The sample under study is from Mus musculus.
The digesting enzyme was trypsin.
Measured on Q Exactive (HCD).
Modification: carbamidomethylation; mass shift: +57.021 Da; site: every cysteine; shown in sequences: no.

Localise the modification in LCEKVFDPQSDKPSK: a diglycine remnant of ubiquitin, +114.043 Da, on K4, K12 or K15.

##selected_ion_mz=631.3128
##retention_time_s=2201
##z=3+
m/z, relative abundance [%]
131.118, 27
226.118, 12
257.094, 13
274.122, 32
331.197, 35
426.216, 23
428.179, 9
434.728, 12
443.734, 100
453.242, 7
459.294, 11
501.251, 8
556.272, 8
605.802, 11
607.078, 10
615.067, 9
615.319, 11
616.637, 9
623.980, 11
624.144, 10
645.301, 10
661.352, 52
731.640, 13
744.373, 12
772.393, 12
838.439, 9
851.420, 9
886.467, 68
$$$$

The peptide is LCEK(gg)VFDPQSDKPSK, with the modification on K4. Evidence: y8^2+ at 443.734, y6 at 661.352 and y8 at 886.467. Fits K4. Does not fit K12. Supporting ion data: y8^2+ at 443.734, y6 at 661.352 and y8 at 886.467. Fit: K4, not K15.

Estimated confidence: 99%
Explained peaks:
443.734 y8^2+
886.467 y8
661.352 y6
331.197 y3
274.122 b2
434.728 y8-H2O^2+
772.393 y7-NH3
744.373 b5
226.118 internal-PQ
459.294 y4
615.319 y11-H2O^2+
645.301 b4
428.179 internal-DPQS
501.251 y9^2+
556.272 internal-PQSDK